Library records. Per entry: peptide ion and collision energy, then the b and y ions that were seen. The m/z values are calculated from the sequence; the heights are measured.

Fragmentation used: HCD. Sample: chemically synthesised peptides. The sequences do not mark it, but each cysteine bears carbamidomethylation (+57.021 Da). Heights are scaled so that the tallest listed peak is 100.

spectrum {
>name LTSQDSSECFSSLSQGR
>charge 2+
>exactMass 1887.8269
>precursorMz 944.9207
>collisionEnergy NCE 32
| M/Z | height | label |
| :--- | :--- | :--- |
| 175.119 | 14 | y1 |
| 215.139 | 29 | b2 |
| 232.140 | 32 | y2 |
| 360.199 | 21 | y3 |
| 447.231 | 73 | y4 |
| 545.257 | 9 | b5 |
| 560.315 | 25 | y5 |
| 647.347 | 46 | y6 |
| 734.379 | 95 | y7 |
| 881.448 | 67 | y8 |
| 1041.478 | 100 | y9 |
| 1170.521 | 59 | y10 |
| 1257.553 | 75 | y11 |
| 1344.585 | 80 | y12 |
| 1442.610 | 4 | b13 |
| 1459.612 | 92 | y13 |
| 1587.670 | 5 | y14 |
| 1674.702 | 20 | y15 |
}

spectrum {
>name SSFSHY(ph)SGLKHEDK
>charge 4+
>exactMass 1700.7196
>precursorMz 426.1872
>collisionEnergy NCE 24
| M/Z | height | label |
| :--- | :--- | :--- |
| 147.113 | 6 | y1 |
| 175.071 | 13 | b2 |
| 262.140 | 7 | y2 |
| 264.624 | 3 | y4++ |
| 431.859 | 13 | y10+++ |
| 457.241 | 1 | y8++ |
| 460.870 | 27 | y11+++ |
| 509.892 | 100 | y12+++ |
| 519.212 | 2 | b13+++ |
| 528.241 | 5 | y4 |
| 538.903 | 57 | y13+++ |
| 578.755 | 6 | y9++ |
| 647.285 | 9 | y10++ |
| 690.801 | 14 | y11++ |
}

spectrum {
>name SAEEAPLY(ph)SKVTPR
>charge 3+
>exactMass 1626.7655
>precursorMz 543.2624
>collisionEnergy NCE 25
| M/Z | height | label |
| :--- | :--- | :--- |
| 159.076 | 21 | b2 |
| 272.172 | 2 | y2 |
| 288.119 | 11 | b3 |
| 373.219 | 4 | y3 |
| 417.162 | 5 | b4 |
| 465.726 | 4 | y7++ |
| 472.288 | 2 | y4 |
| 488.199 | 4 | b5 |
| 522.268 | 3 | y8++ |
| 570.794 | 100 | y9++ |
| 606.313 | 50 | y10++ |
| 670.834 | 20 | y11++ |
| 687.415 | 2 | y6 |
| 735.355 | 29 | y12++ |
| 770.874 | 3 | y13++ |
| 930.444 | 3 | y7 |
| 1043.529 | 1 | y8 |
| 1140.581 | 3 | y9 |
}

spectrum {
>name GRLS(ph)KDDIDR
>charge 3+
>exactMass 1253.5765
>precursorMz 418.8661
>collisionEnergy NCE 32
| M/Z | height | label |
| :--- | :--- | :--- |
| 175.119 | 86 | y1 |
| 202.119 | 3 | y3++ |
| 214.130 | 25 | b2 |
| 290.146 | 59 | y2 |
| 327.214 | 8 | b3 |
| 403.230 | 100 | y3 |
| 518.257 | 100 | y4 |
| 633.284 | 80 | y5 |
}

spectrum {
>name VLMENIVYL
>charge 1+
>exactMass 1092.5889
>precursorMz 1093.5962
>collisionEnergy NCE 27
| M/Z | height | label |
| :--- | :--- | :--- |
| 213.160 | 12 | b2 |
| 295.165 | 5 | y2 |
| 344.200 | 10 | b3 |
| 473.243 | 12 | b4 |
| 587.286 | 59 | b5 |
| 700.370 | 100 | b6 |
| 799.438 | 30 | b7 |
| 962.502 | 9 | b8 |
}

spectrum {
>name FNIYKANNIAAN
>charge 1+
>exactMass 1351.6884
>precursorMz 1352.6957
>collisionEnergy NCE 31
| M/Z | height | label |
| :--- | :--- | :--- |
| 262.119 | 100 | b2 |
| 275.135 | 5 | y3 |
| 375.203 | 84 | b3 |
| 538.266 | 28 | b4 |
| 666.361 | 21 | b5 |
| 687.342 | 13 | y7 |
| 737.398 | 73 | b6 |
| 815.437 | 25 | y8 |
| 851.441 | 32 | b7 |
| 965.484 | 25 | b8 |
| 978.500 | 10 | y9 |
| 1078.568 | 25 | b9 |
| 1149.605 | 12 | b10 |
| 1220.642 | 18 | b11 |
}

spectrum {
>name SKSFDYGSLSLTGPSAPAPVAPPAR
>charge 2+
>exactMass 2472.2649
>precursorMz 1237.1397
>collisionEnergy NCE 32
| M/Z | height | label |
| :--- | :--- | :--- |
| 175.119 | 8 | y1 |
| 216.134 | 13 | b2 |
| 246.156 | 2 | y2 |
| 303.166 | 5 | b3 |
| 343.209 | 8 | y3 |
| 440.262 | 100 | y4 |
| 450.235 | 6 | b4 |
| 511.299 | 27 | y5 |
| 565.262 | 25 | b5 |
| 610.367 | 2 | y6 |
| 707.420 | 43 | y7 |
| 728.325 | 10 | b6 |
| 778.457 | 5 | y8 |
| 785.346 | 6 | b7 |
| 872.378 | 8 | b8 |
| 875.510 | 69 | y9 |
| 946.547 | 13 | y10 |
| 985.463 | 12 | b9 |
| 1033.579 | 4 | y11 |
| 1072.495 | 8 | b10 |
| 1130.632 | 38 | y12 |
| 1185.579 | 10 | b11 |
| 1187.653 | 65 | y13 |
| 1286.626 | 9 | b12 |
| 1288.701 | 61 | y14 |
| 1343.648 | 6 | b13 |
| 1401.785 | 22 | y15 |
| 1488.817 | 37 | y16 |
| 1527.733 | 1 | b15 |
| 1598.770 | 5 | b16 |
| 1601.901 | 12 | y17 |
| 1688.933 | 9 | y18 |
| 1745.954 | 16 | y19 |
| 1766.859 | 4 | b18 |
| 1909.018 | 8 | y20 |
| 1962.981 | 1 | b20 |
}

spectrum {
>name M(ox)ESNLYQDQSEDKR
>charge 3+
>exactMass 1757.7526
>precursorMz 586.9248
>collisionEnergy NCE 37
| M/Z | height | label |
| :--- | :--- | :--- |
| 152.111 | 1 | y2++ |
| 175.119 | 26 | y1 |
| 277.085 | 17 | b2 |
| 303.214 | 100 | y2 |
| 317.661 | 5 | y5++ |
| 364.117 | 5 | b3 |
| 381.691 | 4 | y6++ |
| 418.241 | 12 | y3 |
| 439.204 | 6 | y7++ |
| 478.160 | 10 | b4 |
| 503.233 | 8 | y8++ |
| 547.283 | 9 | y4 |
| 584.765 | 15 | y9++ |
| 591.244 | 24 | b5 |
| 634.315 | 38 | y5 |
| 641.307 | 4 | y10++ |
| 698.329 | 2 | y11++ |
| 741.845 | 3 | y12++ |
| 754.308 | 2 | b6 |
| 762.374 | 23 | y6 |
| 877.401 | 38 | y7 |
| 1005.460 | 19 | y8 |
| 1168.523 | 11 | y9 |
| 1281.607 | 2 | y10 |
}

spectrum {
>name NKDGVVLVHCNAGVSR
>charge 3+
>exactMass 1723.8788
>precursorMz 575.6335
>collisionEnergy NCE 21
| M/Z | height | label |
| :--- | :--- | :--- |
| 243.145 | 12 | b2 |
| 450.709 | 12 | y8++ |
| 606.319 | 25 | y11++ |
| 684.364 | 25 | y13++ |
| 741.878 | 100 | y14++ |
}

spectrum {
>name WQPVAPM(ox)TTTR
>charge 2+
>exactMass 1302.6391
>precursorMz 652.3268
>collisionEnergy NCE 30
| M/Z | height | label |
| :--- | :--- | :--- |
| 175.119 | 1 | y1 |
| 315.145 | 27 | b2 |
| 361.679 | 3 | y6++ |
| 397.197 | 4 | y7++ |
| 495.258 | 33 | y9++ |
| 582.303 | 1 | b5 |
| 722.350 | 20 | y6 |
| 793.387 | 16 | y7 |
| 892.456 | 4 | y8 |
| 989.508 | 100 | y9 |
}

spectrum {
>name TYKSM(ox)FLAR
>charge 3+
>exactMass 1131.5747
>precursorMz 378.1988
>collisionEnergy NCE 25
| M/Z | height | label |
| :--- | :--- | :--- |
| 175.119 | 13 | y1 |
| 180.124 | 2 | y3++ |
| 246.156 | 45 | y2 |
| 253.658 | 2 | y4++ |
| 265.118 | 6 | b2 |
| 314.144 | 3 | b5++ |
| 359.240 | 39 | y3 |
| 370.692 | 2 | y6++ |
| 387.678 | 1 | b6++ |
| 434.739 | 100 | y7++ |
| 444.220 | 2 | b7++ |
| 480.245 | 2 | b4 |
| 506.309 | 31 | y4 |
| 516.271 | 91 | y8++ |
| 627.281 | 5 | b5 |
| 653.344 | 7 | y5 |
| 740.376 | 52 | y6 |
| 774.349 | 3 | b6 |
| 868.471 | 2 | y7 |
}

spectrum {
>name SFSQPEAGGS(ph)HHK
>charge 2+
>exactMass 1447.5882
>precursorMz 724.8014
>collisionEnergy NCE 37
| M/Z | height | label |
| :--- | :--- | :--- |
| 147.113 | 11 | y1 |
| 235.108 | 100 | b2 |
| 284.172 | 21 | y2 |
| 322.140 | 20 | b3 |
| 421.231 | 17 | y3 |
| 500.206 | 10 | y9++ |
| 702.272 | 7 | y6 |
| 999.404 | 30 | y9 |
}

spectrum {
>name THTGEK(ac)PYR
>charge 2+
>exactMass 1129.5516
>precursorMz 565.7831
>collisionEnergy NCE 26
| M/Z | height | label |
| :--- | :--- | :--- |
| 175.119 | 3 | y1 |
| 239.114 | 86 | b2 |
| 340.162 | 15 | b3 |
| 435.235 | 7 | y3 |
| 515.259 | 24 | y8++ |
| 605.341 | 8 | y4 |
| 696.331 | 5 | b6 |
| 734.383 | 3 | y5 |
| 791.405 | 38 | y6 |
| 892.452 | 100 | y7 |
| 956.447 | 1 | b8 |
}